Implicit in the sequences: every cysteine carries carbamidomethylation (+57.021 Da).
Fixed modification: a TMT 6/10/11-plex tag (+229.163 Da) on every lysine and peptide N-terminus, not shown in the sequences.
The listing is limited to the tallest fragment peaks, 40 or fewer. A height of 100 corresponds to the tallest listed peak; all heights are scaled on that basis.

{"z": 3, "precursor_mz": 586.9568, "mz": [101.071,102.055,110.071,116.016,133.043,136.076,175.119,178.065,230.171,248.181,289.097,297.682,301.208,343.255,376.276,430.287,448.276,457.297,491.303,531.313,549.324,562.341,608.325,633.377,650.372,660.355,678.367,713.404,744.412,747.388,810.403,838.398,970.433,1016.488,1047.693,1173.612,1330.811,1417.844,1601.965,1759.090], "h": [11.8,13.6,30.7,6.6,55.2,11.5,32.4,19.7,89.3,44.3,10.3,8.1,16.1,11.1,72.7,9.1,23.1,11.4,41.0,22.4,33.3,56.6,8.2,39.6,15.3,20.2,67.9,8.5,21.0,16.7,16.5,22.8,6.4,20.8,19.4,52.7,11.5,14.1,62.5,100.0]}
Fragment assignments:
376.28 y1+ +K
491.30 y2+ +D
562.34 y3+ +A
633.38 y4+ +A
301.21 b1+ +A
448.28 b2+ +F
549.32 b3+ +T
678.37 b4+ +E
838.40 b5+ +C
744.41 y5-NH3+
531.31 b3-H2O+
660.36 b4-H2O+
650.37 a4+
810.40 a5+
101.07 imm Q
102.06 imm E
133.04 imm C(cam)
230.17 cleaved tag
Top hit: AFTECCQAADK
Certainty: 0.99
Other candidates: none in contention
PTMs: only the fixed ones
Monoisotopic mass: 1757.8482 Da
Precursor mass error: +0.2 ppm
Intensity explained: 55%
Bond coverage: 9 of 10
Source protein: Albumin (ALB, P02768)
Location: 188-198
Species: Homo sapiens
Precursor neutral mass: 1757.849 Da
Residues whose order the peaks leave open: C6-Q7

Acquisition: The sample was taken from Homo sapiens. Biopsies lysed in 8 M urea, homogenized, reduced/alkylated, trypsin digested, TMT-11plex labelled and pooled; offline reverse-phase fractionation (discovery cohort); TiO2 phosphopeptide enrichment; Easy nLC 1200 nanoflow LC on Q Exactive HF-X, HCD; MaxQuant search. The protease here was trypsin. The measurements were made on Q Exactive HF-X. Note that fragments of known charge are reported as if singly charged.